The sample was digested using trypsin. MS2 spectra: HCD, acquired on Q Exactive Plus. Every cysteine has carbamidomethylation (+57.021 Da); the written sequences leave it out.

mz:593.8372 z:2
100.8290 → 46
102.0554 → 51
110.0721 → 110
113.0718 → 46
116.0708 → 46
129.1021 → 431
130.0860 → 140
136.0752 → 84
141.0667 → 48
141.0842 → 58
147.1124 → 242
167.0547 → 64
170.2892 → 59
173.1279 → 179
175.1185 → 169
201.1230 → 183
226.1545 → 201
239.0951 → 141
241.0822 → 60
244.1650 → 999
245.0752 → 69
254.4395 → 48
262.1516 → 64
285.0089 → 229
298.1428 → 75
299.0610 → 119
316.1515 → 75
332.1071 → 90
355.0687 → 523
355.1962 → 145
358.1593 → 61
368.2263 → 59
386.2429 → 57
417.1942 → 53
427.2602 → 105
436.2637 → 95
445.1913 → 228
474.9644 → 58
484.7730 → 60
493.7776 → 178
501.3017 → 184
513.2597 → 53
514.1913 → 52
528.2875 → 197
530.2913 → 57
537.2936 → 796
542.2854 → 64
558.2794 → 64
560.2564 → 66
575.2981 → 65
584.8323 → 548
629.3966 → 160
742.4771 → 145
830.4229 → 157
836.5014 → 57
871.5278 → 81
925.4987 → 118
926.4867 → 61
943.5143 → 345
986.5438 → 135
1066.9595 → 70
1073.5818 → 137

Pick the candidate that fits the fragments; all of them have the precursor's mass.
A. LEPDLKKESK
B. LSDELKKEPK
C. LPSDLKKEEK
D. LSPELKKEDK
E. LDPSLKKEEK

Chosen: B (LSDELKKEPK).

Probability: 0.99
Fragment assignments:
  244.1650 y2
  537.2936 y9 2+
  584.8323 precursor-H2O 2+
  129.1021 y1-H2O
  943.5143 b8
  147.1124 y1
  445.1913 b4
  226.1545 y2-H2O
  528.2875 y9-H2O 2+
  501.3017 y4
  201.1230 b2
  173.1279 a2
  493.7776 y8 2+
  629.3966 y5
  355.1962 y3-H2O
  742.4771 y6
  130.0860 y1-NH3
  1073.5818 y9
  986.5438 y8
  925.4987 b8-H2O
  427.2602 y7-H2O 2+
  436.2637 y7 2+
  332.1071 internal SDE
  871.5278 y7
  316.1515 b3
  298.1428 b3-H2O
  245.0752 internal DE
  558.2794 b5
  926.4867 b8-NH3
  358.1593 internal DEL
  484.7730 y8-H2O 2+
  417.1942 a4
  102.0554 imm E